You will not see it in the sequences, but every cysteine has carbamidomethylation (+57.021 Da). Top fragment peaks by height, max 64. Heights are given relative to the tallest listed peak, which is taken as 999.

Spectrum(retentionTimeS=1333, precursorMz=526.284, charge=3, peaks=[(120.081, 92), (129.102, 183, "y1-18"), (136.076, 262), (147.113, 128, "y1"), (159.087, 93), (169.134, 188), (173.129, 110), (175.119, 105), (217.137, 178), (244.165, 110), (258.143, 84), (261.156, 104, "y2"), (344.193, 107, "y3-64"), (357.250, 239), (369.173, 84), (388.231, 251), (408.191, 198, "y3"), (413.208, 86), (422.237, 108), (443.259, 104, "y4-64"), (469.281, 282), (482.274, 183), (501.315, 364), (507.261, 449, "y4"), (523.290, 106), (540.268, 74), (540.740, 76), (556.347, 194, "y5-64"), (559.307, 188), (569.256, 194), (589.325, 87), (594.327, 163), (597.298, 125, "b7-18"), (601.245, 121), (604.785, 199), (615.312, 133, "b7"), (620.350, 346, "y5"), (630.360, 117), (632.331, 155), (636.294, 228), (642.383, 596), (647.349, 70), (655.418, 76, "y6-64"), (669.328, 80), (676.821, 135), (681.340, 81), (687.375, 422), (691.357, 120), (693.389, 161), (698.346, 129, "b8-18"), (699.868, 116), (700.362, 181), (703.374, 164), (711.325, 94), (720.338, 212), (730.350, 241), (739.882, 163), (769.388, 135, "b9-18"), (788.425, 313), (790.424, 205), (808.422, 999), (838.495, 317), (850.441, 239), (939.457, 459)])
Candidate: TAQSGLGTAAVIVM(ox)NK (prob. 90%)
Chemical formula: C66H117N19O23S; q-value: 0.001; Observed mass: 1575.830 Da; Residues whose order the peaks leave open: T1-G7, T8-V11

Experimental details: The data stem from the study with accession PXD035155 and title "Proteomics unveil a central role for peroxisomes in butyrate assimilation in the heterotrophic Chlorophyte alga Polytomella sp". The sample is from Polytomella sp. SAG 198.80. Experimental condition: strain: SAG 198.80; material: cells; medium: HBP medium with butyrate (1 gC/L); time: exponential growth phase. Proteolysis was carried out with trypsin. Measured on Q Exactive HF.